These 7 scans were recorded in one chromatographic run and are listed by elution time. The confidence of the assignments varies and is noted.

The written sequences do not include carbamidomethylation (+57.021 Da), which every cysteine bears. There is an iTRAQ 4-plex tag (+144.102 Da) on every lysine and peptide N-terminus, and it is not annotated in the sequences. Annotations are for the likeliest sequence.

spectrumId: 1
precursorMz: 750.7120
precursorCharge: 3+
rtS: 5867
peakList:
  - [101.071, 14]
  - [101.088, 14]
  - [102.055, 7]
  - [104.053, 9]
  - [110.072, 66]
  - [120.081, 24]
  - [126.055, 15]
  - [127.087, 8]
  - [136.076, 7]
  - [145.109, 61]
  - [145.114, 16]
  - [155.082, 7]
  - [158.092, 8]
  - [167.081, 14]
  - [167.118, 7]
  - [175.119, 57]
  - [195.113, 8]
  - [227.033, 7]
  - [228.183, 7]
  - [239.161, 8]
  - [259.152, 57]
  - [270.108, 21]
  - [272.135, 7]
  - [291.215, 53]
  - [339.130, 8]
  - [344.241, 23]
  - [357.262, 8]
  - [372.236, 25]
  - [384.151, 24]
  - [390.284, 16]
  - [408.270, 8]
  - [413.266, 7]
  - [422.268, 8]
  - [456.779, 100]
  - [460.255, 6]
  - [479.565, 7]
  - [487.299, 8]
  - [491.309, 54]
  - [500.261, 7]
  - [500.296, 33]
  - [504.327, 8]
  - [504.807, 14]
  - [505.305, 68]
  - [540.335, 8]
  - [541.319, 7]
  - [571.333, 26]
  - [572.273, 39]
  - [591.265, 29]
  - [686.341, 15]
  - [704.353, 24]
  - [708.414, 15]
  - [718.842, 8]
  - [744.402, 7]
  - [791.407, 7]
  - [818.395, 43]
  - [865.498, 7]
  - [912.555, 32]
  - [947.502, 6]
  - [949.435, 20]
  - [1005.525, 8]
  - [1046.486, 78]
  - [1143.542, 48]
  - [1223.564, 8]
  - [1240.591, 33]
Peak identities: y1 = 175.119 | y5 = 591.265 | y6 = 704.353 | y7 = 818.395 | y8 = 949.435 | y9 = 1046.486 | y10 = 1143.542 | y10^2 = 572.273 | y11 = 1240.591 | b1 = 259.152 | b2 = 372.236 | b3 = 500.296 | b4 = 571.333 | b5^2 = 422.268 | y1-17 = 158.092 | y2-17 = 272.135 | y11-17 = 1223.564 | y13-98^2 = 791.407 | y16-98^2 = 947.502 | b5-18^2 = 413.266 | b6-98 = 912.555 | b6-98^2 = 456.779 | b7-98^2 = 505.305 | a2 = 344.241 | internal PP-28 = 167.118 | internal PP = 195.113 | Q immonium = 101.071 | M immonium = 104.053 | cleaved tag = 145.109
Best match: NIQAKS(+79.97)PPPMNLGMNNR
Match confidence: 99%
Explained intensity: 63%

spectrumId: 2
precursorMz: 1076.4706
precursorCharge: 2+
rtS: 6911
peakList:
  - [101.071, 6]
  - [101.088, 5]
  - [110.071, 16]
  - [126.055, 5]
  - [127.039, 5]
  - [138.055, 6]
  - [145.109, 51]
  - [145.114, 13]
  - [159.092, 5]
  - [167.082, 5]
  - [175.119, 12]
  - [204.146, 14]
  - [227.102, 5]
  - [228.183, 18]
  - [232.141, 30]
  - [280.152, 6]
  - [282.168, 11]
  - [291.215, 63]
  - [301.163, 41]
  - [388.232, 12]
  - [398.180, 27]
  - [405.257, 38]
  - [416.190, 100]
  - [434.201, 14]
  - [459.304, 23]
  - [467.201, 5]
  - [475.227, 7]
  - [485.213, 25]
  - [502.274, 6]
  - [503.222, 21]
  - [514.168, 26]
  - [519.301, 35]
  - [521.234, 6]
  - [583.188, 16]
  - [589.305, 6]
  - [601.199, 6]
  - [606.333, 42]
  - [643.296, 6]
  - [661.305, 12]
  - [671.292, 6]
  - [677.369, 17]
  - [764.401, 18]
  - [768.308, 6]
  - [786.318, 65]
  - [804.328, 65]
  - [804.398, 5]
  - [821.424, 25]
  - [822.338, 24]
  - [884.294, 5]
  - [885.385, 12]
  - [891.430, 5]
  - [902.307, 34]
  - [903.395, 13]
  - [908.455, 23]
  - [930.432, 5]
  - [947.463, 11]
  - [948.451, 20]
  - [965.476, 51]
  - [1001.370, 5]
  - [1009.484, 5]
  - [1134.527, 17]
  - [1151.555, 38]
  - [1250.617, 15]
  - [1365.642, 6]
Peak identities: y1 = 291.215 | y2 = 405.257 | y3 = 519.301 | y4 = 606.333 | y5 = 677.369 | y6 = 764.401 | y7 = 821.424 | y8 = 908.455 | y9 = 965.476 | y10 = 1151.555 | y11 = 1250.617 | y12 = 1365.642 | b1 = 232.141 | b3 = 514.168 | b4 = 601.199 | b6 = 902.307 | b7 = 1001.370 | y2-17 = 388.232 | y3-17 = 502.274 | y4-17 = 589.305 | y7-17 = 804.398 | y8-17 = 891.430 | y9-18 = 947.463 | y9-17 = 948.451 | y10-17 = 1134.527 | b2-98 = 301.163 | b3-98 = 416.190 | b4-98 = 503.222 | b4-18 = 583.188 | b6-98 = 804.328 | b6-18 = 884.294 | b7-98 = 903.395 | a1 = 204.146 | W immonium = 159.092 | cleaved tag = 145.109
Best match: SS(+79.97)DSWDVWGSGSASNNK
Match confidence: 95%
Explained intensity: 71%

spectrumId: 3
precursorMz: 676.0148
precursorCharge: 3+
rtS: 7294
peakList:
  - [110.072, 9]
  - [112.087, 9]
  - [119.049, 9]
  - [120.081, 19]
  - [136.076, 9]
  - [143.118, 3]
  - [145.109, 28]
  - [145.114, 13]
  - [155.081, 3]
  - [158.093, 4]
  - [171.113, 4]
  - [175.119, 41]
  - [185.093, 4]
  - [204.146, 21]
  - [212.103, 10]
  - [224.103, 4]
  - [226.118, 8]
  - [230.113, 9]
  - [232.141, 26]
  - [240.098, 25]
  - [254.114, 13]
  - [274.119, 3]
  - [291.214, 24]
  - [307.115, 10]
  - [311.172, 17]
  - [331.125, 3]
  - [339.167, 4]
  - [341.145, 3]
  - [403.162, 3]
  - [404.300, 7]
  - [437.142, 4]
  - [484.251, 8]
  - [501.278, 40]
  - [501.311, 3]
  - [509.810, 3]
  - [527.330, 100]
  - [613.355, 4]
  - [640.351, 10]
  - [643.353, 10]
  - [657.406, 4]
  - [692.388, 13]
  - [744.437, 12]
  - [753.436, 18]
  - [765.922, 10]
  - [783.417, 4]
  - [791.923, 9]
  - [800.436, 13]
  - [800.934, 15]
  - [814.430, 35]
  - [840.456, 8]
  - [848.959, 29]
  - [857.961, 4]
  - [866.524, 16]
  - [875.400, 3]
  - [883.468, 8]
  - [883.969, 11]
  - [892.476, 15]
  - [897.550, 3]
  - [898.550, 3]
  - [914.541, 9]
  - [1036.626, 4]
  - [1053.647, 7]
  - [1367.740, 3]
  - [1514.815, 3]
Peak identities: y1 = 175.119 | y4 = 501.278 | y9 = 1053.647 | y9^2 = 527.330 | y11^2 = 613.355 | y13^2 = 692.388 | y14^2 = 765.922 | b1 = 232.141 | y1-17 = 158.093 | y4-17 = 484.251 | y5-17 = 640.351 | y6-17 = 753.436 | y7-17 = 866.524 | y9-17 = 1036.626 | y15-98^2 = 800.436 | y16-98^2 = 848.959 | b8-98 = 875.400 | a1 = 204.146 | prec-98^3 = 643.353 | internal GL-28 = 143.118 | internal GL = 171.113 | internal QT-18 = 212.103 | internal PQ = 226.118 | internal QT = 230.113 | internal GTGD = 331.125 | R-17 immonium = 112.087 | F immonium = 120.081 | cleaved tag = 145.109 | y15-98^2 iso1 = 800.934
Best match: SPS(+79.97)FGTGDGLLLRPQTR
Match confidence: 95%
Explained intensity: 62%

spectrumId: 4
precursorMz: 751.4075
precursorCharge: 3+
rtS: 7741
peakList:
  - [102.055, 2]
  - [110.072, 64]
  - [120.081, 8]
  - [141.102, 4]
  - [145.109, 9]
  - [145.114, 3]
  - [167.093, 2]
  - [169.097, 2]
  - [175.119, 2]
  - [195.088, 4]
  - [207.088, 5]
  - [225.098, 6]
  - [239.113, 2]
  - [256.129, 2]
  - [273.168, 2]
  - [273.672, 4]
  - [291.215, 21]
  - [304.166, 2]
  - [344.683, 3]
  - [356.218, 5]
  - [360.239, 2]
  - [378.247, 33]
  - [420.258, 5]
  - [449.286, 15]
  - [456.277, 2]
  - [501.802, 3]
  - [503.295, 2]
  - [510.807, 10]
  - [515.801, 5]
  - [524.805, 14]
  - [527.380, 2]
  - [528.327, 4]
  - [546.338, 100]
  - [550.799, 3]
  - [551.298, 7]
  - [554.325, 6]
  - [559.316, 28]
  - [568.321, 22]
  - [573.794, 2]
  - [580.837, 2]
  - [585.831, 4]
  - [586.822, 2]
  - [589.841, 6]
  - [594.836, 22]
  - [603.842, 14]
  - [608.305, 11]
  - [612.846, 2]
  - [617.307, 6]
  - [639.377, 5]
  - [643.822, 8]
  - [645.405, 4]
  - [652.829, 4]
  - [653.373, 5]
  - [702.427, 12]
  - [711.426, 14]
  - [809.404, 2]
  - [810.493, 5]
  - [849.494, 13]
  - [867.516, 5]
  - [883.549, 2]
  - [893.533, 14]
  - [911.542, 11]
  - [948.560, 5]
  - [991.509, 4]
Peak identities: y1 = 291.215 | y2 = 378.247 | y3 = 449.286 | y4 = 546.338 | y4^2 = 273.672 | y5 = 645.405 | y6 = 702.427 | y7 = 849.494 | y8 = 948.560 | b3 = 527.380 | b5 = 809.404 | b8^2 = 573.794 | b9^2 = 617.307 | b10^2 = 652.829 | y2-18 = 360.239 | y4-18 = 528.327 | b5-98 = 711.426 | b5-98^2 = 356.218 | b6-98 = 810.493 | b7-98 = 911.542 | b7-18 = 991.509 | b7-98^2 = 456.277 | b8-98^2 = 524.805 | b9-98^2 = 568.321 | b9-18^2 = 608.305 | b10-98^2 = 603.842 | b10-18^2 = 643.822 | b11-98^2 = 653.373 | internal PA-28 = 141.102 | internal PA = 169.097 | internal HS-18 = 207.088 | internal HS = 225.098 | internal TH = 239.113 | internal PAS = 256.129 | internal VFG = 304.166 | H immonium = 110.072 | F immonium = 120.081 | cleaved tag = 145.109
Best match: RILS(+79.97)DVTHSAVFGVPASK
Match confidence: 99%
Explained intensity: 75%

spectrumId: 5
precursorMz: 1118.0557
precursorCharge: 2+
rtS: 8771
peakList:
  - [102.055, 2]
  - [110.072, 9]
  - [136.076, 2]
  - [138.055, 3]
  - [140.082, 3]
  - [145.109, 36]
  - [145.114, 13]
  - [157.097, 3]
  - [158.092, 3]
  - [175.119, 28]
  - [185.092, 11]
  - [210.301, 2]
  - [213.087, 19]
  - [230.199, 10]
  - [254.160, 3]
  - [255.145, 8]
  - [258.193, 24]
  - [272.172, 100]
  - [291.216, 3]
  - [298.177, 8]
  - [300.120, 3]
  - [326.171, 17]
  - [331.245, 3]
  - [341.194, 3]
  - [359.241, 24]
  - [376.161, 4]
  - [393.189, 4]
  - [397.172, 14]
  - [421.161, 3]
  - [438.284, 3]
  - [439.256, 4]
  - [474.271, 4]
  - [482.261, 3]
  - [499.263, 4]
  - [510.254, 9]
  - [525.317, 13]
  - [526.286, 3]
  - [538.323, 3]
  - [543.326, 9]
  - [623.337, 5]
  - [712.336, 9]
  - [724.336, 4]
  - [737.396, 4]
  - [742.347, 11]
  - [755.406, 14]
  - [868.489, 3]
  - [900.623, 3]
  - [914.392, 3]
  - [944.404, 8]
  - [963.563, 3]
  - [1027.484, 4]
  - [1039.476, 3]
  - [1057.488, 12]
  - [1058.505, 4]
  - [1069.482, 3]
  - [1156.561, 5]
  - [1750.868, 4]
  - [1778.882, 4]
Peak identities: y1 = 175.119 | y2 = 272.172 | b1 = 258.193 | b2 = 359.241 | b4 = 543.326 | b6 = 755.406 | b7 = 868.489 | y1-17 = 158.092 | y2-18 = 254.160 | y2-17 = 255.145 | y3-98 = 341.194 | y3-18 = 421.161 | y5-98 = 499.263 | y7-98 = 742.347 | y9-98 = 944.404 | y10-98 = 1057.488 | y11-98 = 1156.561 | y17-98 = 1778.882 | b3-18 = 438.284 | b4-18 = 525.317 | b6-18 = 737.396 | b8-18 = 963.563 | a1 = 230.199 | a2 = 331.245 | internal PS-28 = 157.097 | internal PS = 185.092 | internal PD = 213.087 | internal SPD = 300.120 | internal PDI = 326.171 | internal PSPD = 397.172 | internal PDII = 439.256 | internal PSPDI = 510.254 | internal PDIIV = 538.323 | internal PSPDII = 623.337 | E immonium = 102.055 | cleaved tag = 145.109
Best match: LTPSPDIIVLSDNEASS(+79.97)PR
Match confidence: 98%
Explained intensity: 81%

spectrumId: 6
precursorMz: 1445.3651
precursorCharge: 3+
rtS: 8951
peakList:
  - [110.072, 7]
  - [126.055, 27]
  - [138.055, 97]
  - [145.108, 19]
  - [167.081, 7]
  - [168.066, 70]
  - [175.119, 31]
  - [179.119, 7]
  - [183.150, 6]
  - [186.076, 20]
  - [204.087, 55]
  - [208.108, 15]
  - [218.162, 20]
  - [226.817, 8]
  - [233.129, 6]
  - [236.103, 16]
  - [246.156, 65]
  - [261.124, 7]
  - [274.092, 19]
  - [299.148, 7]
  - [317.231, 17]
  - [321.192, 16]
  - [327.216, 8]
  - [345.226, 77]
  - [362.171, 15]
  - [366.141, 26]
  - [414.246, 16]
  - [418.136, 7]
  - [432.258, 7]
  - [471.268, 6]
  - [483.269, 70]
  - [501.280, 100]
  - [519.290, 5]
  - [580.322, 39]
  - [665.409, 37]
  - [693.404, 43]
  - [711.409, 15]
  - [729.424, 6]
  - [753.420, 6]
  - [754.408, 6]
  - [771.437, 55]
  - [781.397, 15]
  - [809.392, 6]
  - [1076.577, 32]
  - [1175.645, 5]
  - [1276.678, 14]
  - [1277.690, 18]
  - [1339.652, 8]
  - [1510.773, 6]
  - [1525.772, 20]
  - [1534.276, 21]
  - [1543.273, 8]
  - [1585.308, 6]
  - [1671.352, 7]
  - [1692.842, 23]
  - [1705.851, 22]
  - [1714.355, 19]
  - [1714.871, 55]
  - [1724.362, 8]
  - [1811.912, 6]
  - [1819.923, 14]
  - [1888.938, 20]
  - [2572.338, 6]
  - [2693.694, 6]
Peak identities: y1 = 175.119 | y7 = 771.437 | y10 = 1076.577 | y11 = 1175.645 | y12 = 1276.678 | b1 = 246.156 | b2 = 345.226 | b3 = 432.258 | b6 = 809.392 | y7-18 = 753.420 | y7-17 = 754.408 | y30-17^2 = 1534.276 | y33-98^2 = 1714.355 | b2-18 = 327.216 | b3-18 = 414.246 | b4-98 = 501.280 | b6-98 = 711.409 | a1 = 218.162 | a2 = 317.231 | a6 = 781.397 | H immonium = 110.072 | cleaved tag = 145.108 | y12 iso1 = 1277.690 | y33-98^2 iso1 = 1714.871
Best match: TVSS(+79.97)PIPYT(+79.97)PSPSSSRPISPGLSYASHTVGFTPPTSLTR
Match confidence: 15%
Close rivals: TVSS(+79.97)PIPYTPS(+79.97)PSSSRPISPGLSYASHTVGFTPPTSLTR (confidence 15%); TVSS(+79.97)PIPYTPSPSSSRPIS(+79.97)PGLSYASHTVGFTPPTSLTR (confidence 10%); TVSS(+79.97)PIPY(+79.97)TPSPSSSRPISPGLSYASHTVGFTPPTSLTR (confidence 10%)

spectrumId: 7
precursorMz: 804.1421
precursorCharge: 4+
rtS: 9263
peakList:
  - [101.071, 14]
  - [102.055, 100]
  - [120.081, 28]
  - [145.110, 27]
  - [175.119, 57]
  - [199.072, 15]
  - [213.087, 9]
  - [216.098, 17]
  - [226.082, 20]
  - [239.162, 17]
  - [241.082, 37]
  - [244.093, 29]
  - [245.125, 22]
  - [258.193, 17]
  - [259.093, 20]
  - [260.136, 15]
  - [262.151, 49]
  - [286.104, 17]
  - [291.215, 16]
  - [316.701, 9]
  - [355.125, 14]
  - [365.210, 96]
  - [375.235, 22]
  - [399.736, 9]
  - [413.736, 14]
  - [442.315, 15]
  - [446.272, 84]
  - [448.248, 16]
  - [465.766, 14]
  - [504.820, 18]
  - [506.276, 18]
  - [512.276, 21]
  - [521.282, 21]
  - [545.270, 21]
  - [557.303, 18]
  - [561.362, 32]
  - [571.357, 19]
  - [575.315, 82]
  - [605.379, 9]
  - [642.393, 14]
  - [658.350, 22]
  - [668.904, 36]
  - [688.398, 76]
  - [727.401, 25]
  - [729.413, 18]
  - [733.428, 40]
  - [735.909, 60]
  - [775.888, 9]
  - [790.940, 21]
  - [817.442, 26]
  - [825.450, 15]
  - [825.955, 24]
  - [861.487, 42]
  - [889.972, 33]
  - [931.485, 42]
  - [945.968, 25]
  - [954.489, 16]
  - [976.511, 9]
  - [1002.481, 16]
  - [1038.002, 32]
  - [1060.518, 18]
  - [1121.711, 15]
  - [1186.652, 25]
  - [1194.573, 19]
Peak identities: y1 = 175.119 | y2 = 262.151 | y3 = 375.235 | y4 = 506.276 | y7 = 861.487 | y8 = 976.511 | y10 = 1186.652 | y12^2 = 735.909 | y17^2 = 1002.481 | y18^2 = 1038.002 | b1 = 260.136 | y2-17 = 245.125 | y12-17^2 = 727.401 | b4-98 = 729.413 | b4-98^2 = 365.210 | b5-98^2 = 413.736 | b7-98^2 = 521.282 | Q immonium = 101.071 | E immonium = 102.055 | cleaved tag = 145.110
Best match: DKQS(+79.97)PSQANGCSDQRPIDILEMLSR
Match confidence: 98%
Explained intensity: 39%

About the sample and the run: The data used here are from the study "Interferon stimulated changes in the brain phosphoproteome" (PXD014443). The sample derives from Mus musculus. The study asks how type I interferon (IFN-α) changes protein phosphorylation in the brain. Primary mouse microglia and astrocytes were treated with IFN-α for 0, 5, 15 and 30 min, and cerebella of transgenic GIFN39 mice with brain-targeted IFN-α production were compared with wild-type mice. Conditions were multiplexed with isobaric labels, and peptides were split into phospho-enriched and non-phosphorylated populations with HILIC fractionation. Conditions of this sample: material: primary astrocytes; extract: singly phosphorylated peptides; fraction: 2. Protease: trypsin. Tandem mass spectra were obtained on Q Exactive.